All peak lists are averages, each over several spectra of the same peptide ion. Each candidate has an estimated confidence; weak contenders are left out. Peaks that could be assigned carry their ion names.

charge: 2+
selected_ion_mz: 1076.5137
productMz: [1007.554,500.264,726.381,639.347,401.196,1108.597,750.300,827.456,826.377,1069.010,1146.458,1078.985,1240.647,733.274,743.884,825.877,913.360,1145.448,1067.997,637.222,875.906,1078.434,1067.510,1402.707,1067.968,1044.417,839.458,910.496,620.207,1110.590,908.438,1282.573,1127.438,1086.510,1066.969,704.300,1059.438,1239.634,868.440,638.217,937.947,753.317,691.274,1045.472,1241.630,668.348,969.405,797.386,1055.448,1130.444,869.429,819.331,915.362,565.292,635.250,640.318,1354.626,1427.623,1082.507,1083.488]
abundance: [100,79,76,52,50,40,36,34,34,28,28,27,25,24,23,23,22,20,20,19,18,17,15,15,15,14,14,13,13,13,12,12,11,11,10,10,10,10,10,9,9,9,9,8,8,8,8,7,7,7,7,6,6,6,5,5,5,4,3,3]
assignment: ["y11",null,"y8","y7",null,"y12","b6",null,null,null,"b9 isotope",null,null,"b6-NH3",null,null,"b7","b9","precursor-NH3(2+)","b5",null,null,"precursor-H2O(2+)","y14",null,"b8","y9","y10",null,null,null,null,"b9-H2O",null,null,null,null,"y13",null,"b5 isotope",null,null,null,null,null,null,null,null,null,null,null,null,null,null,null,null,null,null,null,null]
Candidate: FMENDIYMTPALSPGGGPVR, highly likely, 90%
Modified residues: none | Formula: C95H146N24O29S2 | Calculated mass: 2151.0129 Da

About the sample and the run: Sample source (organism): Zea mays. For these spectra the fragmentation method was CID.